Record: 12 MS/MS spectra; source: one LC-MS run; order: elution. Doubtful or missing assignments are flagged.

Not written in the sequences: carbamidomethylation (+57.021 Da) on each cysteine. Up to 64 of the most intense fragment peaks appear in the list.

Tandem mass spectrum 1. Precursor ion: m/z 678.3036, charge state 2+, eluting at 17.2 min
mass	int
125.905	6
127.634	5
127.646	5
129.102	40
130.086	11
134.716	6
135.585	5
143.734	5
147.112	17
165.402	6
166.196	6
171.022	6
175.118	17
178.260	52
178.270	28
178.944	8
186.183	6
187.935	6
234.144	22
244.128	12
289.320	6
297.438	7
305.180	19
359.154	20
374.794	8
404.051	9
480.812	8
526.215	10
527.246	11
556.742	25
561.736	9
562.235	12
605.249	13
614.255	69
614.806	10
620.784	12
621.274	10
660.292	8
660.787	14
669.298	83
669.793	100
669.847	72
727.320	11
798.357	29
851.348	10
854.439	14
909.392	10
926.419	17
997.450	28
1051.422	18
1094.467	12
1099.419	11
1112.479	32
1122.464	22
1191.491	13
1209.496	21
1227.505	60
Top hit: KDDAQAAEAEASK plus a sodium ion in place of a proton (+21.982 Da), site not determined (90%)
Assignments: 147.112 y1, 234.144 y2, 305.180 y3, 527.246 y5, 727.320 y7, 798.357 y8, 926.419 y9, 997.450 y10, 1112.479 y11, 556.742 y11++, 1227.505 y12, 614.255 y12++, 244.128 b2, 359.154 b3, 1051.422 b10, 526.215 b10++, 1122.464 b11, 561.736 b11++, 1209.496 b12, 605.249 b12++, 129.102 y1-H2O, 130.086 y1-NH3, 909.392 y9-NH3, 1094.467 y11-H2O, 1191.491 b12-H2O, 669.298 prec-H2O++, 669.793 prec-NH3++

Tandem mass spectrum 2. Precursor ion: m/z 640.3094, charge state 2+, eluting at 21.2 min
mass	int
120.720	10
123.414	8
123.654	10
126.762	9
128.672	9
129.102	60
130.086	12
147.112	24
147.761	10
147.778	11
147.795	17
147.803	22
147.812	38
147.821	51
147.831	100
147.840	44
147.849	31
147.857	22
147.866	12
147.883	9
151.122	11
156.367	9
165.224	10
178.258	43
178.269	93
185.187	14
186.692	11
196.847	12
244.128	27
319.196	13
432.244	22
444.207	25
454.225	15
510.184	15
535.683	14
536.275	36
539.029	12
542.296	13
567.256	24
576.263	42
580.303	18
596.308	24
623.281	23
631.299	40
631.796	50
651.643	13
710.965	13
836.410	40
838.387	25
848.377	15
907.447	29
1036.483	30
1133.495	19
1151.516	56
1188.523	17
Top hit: KDEAPVADGVEK with a sodium ion in place of a proton (+21.982 Da); the site is not settled (90%)
Assignments: 147.112 y1, 432.244 y4, 836.410 y8, 907.447 y9, 454.225 y9++, 1036.483 y10, 1151.516 y11, 576.263 y11++, 244.128 b2, 444.207 b4, 848.377 b8, 1133.495 b11, 567.256 b11++, 129.102 y1-H2O, 130.086 y1-NH3, 631.299 prec-H2O++, 631.796 prec-NH3++

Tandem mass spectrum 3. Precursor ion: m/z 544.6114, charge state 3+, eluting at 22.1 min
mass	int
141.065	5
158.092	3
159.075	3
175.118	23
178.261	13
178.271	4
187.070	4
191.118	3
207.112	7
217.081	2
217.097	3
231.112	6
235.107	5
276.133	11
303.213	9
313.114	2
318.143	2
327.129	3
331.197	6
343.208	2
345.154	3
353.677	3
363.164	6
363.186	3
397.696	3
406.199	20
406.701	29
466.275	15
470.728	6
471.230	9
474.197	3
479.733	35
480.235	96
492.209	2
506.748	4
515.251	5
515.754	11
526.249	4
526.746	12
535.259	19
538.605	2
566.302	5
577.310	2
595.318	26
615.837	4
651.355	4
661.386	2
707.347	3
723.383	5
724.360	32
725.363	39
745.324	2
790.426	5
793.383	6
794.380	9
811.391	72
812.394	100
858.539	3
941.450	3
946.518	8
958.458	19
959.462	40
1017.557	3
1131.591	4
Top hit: unassigned

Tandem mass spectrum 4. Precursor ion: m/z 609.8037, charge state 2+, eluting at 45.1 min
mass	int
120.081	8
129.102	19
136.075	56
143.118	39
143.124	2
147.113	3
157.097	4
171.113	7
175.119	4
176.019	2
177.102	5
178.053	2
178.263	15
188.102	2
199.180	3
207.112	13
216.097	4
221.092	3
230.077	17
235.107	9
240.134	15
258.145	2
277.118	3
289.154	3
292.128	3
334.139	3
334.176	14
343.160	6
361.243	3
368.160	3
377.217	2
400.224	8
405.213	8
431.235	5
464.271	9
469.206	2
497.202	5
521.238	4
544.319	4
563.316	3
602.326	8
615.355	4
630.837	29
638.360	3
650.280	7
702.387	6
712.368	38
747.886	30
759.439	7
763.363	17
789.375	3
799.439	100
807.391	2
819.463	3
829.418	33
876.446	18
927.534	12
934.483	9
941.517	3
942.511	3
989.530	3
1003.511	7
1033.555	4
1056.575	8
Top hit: DNILIECE[+14.0157]AK (40%)
Assignments: 147.113 y1, 521.238 y4, 650.280 y5, 763.363 y6, 876.446 y7, 989.530 y8, 230.077 b2, 343.160 b3, 129.102 y1-H2O

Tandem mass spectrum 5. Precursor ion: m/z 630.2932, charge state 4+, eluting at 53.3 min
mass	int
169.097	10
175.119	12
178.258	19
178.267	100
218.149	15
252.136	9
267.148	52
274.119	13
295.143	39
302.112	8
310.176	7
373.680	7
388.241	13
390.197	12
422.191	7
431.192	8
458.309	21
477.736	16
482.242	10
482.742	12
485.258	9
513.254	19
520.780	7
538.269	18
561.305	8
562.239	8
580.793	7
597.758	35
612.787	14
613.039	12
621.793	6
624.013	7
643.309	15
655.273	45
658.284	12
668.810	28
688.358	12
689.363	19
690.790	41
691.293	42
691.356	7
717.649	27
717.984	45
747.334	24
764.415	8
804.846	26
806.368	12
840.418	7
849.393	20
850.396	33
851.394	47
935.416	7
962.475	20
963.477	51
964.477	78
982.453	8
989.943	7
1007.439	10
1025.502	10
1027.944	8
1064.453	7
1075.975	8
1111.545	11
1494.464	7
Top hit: APAKPPGSGFDLADAFDDQDN[+0.9840]GRR (98%)
Assignments: 175.119 y1, 388.241 y3, 252.136 y4++, 373.680 y6++, 431.192 y7++, 562.239 y9++, 597.758 y10++, 655.273 y11++, 690.790 y12++, 747.334 y13++, 804.846 y14++, 1075.975 y20++, 717.649 y20+++, 169.097 b2, 1025.502 b11, 513.254 b11++, 485.258 y4-H2O, 422.191 y7-H2O++, 689.363 b8-NH3, 691.293 y12++ isotope, 717.984 y20+++ isotope

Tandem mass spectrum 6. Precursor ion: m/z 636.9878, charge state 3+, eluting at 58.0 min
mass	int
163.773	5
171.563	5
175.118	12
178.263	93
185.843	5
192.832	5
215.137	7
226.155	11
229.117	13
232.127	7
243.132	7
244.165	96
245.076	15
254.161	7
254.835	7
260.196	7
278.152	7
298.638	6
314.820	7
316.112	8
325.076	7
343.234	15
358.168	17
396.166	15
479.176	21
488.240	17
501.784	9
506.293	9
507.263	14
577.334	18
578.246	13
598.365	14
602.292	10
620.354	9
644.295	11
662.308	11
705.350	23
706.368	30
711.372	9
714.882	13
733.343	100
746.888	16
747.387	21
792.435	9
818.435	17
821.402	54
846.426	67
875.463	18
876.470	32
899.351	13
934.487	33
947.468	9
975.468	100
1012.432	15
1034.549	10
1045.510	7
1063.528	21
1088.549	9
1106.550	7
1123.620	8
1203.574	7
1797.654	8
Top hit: R[+14.0157]PCFSALELDEAYVPK (75%)
Assignments: 244.165 y2, 343.234 y3, 506.293 y4, 577.334 y5, 706.368 y6, 821.402 y7, 934.487 y8, 1063.528 y9, 662.308 b5, 733.343 b6, 846.426 b7, 975.468 b8, 488.240 b8++, 1088.549 b9, 1203.574 b10, 602.292 b10++, 226.155 y2-H2O, 1045.510 y9-H2O, 644.295 b5-H2O, 358.168 b6-H2O++, 705.350 a6, 818.435 a7, 947.468 a8, 215.137 int. LE-CO, 229.117 int. LD, 243.132 int. LE, 245.076 int. DE, 316.112 int. DEA, 479.176 int. DEAY

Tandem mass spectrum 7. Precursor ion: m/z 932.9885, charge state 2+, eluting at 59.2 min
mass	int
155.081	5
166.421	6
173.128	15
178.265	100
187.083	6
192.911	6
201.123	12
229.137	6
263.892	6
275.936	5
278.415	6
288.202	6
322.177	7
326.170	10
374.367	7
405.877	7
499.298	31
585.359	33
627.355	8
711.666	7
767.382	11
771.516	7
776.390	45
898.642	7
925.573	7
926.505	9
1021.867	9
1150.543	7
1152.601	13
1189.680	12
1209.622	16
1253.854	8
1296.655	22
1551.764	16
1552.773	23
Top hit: SLLPGTSGPEDALQPVQR (90%)
Assignments: 499.298 y4, 627.355 y5, 926.505 y8, 1152.601 y10, 1209.622 y11, 1296.655 y12, 1551.764 y15, 776.390 y15++, 201.123 b2, 767.382 y15-H2O++, 173.128 a2, 1552.773 y15 isotope

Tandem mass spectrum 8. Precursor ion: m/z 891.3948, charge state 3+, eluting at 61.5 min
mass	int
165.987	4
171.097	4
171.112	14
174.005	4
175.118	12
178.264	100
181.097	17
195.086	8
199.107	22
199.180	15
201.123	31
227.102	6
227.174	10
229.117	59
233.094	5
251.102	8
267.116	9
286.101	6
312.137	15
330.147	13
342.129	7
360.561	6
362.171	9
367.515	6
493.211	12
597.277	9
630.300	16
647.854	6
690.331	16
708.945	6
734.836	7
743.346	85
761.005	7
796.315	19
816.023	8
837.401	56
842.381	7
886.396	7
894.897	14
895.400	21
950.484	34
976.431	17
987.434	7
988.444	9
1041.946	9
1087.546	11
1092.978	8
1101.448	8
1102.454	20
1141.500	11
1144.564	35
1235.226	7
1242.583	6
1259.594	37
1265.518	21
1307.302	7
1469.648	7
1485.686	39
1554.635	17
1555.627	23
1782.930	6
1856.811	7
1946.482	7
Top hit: VEYPTMYSTDPEN[+0.9840]GHIFNCIQR (99%)
Assignments: 175.118 y1, 690.331 y5, 837.401 y6, 950.484 y7, 1087.546 y8, 1144.564 y9, 1259.594 y10, 630.300 y10++, 1485.686 y12, 743.346 y12++, 894.897 y15++, 976.431 y16++, 1041.946 y17++, 761.005 y19+++, 229.117 b2, 734.836 y12-NH3++, 842.381 y14-H2O++, 201.123 a2, 171.112 int. PT-CO, 181.097 int. PT-H2O, 195.086 int. GH, 199.107 int. PT, 227.102 int. PE, 233.094 int. TM, 251.102 int. YS, 312.137 int. PTM-H2O, 330.147 int. PTM, 342.129 int. DPE, 362.171 int. YPT, 493.211 int. YPTM, 895.400 y15++ isotope

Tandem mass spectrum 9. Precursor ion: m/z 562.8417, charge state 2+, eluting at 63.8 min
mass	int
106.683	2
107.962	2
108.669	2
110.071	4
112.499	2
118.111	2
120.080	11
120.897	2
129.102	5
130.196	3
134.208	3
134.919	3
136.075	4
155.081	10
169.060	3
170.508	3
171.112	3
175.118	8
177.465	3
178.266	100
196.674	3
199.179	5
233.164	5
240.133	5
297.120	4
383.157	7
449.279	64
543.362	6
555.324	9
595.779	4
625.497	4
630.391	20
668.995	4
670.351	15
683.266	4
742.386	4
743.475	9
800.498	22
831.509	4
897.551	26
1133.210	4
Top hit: GGLPGLSAALLR (99%)
Assignments: 175.118 y1, 543.362 y5, 630.391 y6, 743.475 y7, 800.498 y8, 897.551 y9, 449.279 y9++

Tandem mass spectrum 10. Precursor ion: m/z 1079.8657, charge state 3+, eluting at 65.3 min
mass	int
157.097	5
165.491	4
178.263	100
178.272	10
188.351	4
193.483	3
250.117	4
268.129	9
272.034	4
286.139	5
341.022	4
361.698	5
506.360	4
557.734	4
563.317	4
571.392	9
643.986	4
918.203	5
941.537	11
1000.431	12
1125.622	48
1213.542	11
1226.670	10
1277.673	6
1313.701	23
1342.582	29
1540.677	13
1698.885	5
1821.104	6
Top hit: RDPSSNDIN[+0.9840]GGVEPTPSTVSTPSPSADLLGLR (80%) or RDPSSN[+0.9840]DINGGVEPTPSTVSTPSPSADLLGLR (10%)
Assignments for the first candidate: 571.392 y5, 941.537 y9, 1125.622 y11, 563.317 y11++, 1226.670 y12, 1313.701 y13, 1000.431 b9, 557.734 b11++, 1213.542 b12, 1342.582 b13, 1540.677 b15, 157.097 int. GV, 286.139 int. IN[+0.9840]G

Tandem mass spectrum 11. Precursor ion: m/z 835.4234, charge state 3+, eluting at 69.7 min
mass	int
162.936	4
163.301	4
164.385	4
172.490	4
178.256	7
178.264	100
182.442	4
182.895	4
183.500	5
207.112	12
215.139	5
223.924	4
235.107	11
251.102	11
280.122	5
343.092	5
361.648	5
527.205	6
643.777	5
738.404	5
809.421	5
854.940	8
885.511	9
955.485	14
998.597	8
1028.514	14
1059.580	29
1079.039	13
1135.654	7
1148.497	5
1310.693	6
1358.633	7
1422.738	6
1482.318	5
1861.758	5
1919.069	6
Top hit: YALTFAEAQE[+14.0157]ACHLSSAIIAAPR (35%)
Assignments: 885.511 y9, 998.597 y10, 1135.654 y11, 854.940 y16++, 1028.514 y19++, 1079.039 y20++, 235.107 b2, 207.112 a2

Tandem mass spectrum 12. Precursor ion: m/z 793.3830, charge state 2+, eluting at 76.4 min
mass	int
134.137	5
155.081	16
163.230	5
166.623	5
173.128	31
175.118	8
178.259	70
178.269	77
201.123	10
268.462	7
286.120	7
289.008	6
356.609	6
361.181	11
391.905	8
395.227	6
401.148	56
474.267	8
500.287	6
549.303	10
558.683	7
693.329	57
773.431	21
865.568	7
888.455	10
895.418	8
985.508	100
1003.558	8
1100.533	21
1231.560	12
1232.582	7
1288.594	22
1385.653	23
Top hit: SLPGMDPDWLIGER (99%)
Assignments: 175.118 y1, 361.181 y3, 474.267 y4, 773.431 y6, 888.455 y7, 985.508 y8, 1100.533 y9, 1231.560 y10, 1288.594 y11, 1385.653 y12, 693.329 y12++, 201.123 b2, 173.128 a2, 155.081 int. PG, 286.120 int. PGM, 401.148 int. PGMD

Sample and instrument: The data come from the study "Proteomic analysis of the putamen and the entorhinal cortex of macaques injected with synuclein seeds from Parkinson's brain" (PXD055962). Baboons were injected in the striatum with small or large alpha-synuclein proteopathic seeds purified from Parkinson's disease brains to study prion-like spreading in primates. Proteomics of the putamen (local) and entorhinal cortex (distant) was performed to assess temporal and spatial responses to seed injection. Conditions of this sample: organism: Papio (baboon). The peptides result from digestion with trypsin. Acquisition details: instrument Orbitrap Fusion Lumos, fragmentation HCD.